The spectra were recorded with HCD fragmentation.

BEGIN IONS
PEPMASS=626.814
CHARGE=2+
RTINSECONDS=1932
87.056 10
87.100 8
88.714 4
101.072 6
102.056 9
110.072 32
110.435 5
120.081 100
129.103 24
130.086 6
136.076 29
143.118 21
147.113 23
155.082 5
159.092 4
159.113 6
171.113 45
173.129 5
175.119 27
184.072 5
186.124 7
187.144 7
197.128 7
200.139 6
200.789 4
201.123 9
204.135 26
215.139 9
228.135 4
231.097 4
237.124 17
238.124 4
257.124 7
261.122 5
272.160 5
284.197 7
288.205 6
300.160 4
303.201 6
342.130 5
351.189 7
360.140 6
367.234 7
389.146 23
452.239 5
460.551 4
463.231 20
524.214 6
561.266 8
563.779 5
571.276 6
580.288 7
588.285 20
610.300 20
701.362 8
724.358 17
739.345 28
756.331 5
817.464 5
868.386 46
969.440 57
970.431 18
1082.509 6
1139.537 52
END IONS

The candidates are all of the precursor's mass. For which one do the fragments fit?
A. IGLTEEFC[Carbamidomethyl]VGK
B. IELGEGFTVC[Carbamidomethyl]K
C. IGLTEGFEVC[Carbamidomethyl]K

Which one? A, IGLTEEFC[Carbamidomethyl]VGK. Matched b and y fragment ions: 12 for A, 2 for B and 8 for C.

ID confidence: 0.99
Fragment assignments: 102.056 immonium E | 120.081 immonium F | 129.103 y1-H2O | 130.086 y1-NH3 | 143.118 a2 | 147.113 y1 | 171.113 b2 | 186.124 y2-H2O | 187.144 LT-CO internal | 197.128 LT-H2O internal | 204.135 y2 | 215.139 LT internal | 231.097 TE internal | 272.160 GLT internal | 284.197 b3 | 303.201 y3 | 342.130 TEE-H2O internal | 360.140 TEE internal | 367.234 b4-H2O | 463.231 y4 | 561.266 y10-H2O^2 | 610.300 y5 | 739.345 y6 | 868.386 y7 | 969.440 y8 | 1082.509 y9 | 1139.537 y10